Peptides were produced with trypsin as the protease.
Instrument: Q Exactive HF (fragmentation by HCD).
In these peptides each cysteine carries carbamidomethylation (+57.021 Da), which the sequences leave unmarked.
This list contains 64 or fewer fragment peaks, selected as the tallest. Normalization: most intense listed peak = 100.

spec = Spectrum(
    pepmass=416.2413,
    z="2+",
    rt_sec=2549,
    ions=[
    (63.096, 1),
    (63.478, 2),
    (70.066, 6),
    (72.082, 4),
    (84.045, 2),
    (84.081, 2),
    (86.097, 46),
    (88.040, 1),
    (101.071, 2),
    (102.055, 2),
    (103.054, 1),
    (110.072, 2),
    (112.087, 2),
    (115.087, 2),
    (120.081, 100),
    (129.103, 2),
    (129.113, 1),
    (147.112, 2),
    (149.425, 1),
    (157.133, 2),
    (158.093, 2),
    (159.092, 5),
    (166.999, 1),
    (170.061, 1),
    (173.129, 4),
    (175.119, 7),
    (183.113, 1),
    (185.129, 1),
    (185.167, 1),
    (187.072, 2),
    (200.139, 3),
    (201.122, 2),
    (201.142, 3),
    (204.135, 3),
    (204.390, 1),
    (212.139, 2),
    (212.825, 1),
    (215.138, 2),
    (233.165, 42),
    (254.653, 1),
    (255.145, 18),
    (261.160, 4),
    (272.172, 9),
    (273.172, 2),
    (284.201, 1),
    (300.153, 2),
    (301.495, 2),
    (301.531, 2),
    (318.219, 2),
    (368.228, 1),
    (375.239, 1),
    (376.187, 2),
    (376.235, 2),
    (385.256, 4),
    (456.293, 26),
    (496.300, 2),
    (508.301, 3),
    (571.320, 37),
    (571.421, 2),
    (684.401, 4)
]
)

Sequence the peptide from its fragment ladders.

The precursor, m/z 416.2413 with charge state 2+, has neutral mass 830.468 Da.

y ions, from the C-terminus, starting at water plus a proton (19.018):
y1 175.119: +156.101 = R
y2 272.172: +97.053 = P
y3 385.256: +113.084 = L/I
y4 456.293: +71.037 = A
y5 571.320: +115.027 = D
y6 684.401: +113.081 = L/I
Between the last y ion and the whole peptide (MH+): 147.07 = F

b series, N-terminal end first, starting from the mass of a proton (1.007):
b2 261.160: +260.153 = possibly F + L/I
b3 376.187: +115.027 = D

It matches FLDALPR, which is 830.465 Da by calculation. Telling L from I takes more than these masses.

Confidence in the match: 99%
Ion assignments:
m/z 70.066: P immonium
m/z 86.097: L/I immonium
m/z 88.040: D immonium
m/z 112.087: R-NH3 immonium
m/z 120.081: F immonium
m/z 129.113: R immonium
m/z 157.133: AL-CO internal
m/z 158.093: y1-NH3
m/z 175.119: y1
m/z 185.129: AL internal
m/z 187.072: DA internal
m/z 233.165: a2
m/z 255.145: y2-NH3
m/z 261.160: b2
m/z 272.172: y2
m/z 300.153: LDA internal
m/z 368.228: y3-NH3
m/z 376.187: b3
m/z 385.256: y3
m/z 456.293: y4
m/z 571.320: y5
m/z 684.401: y6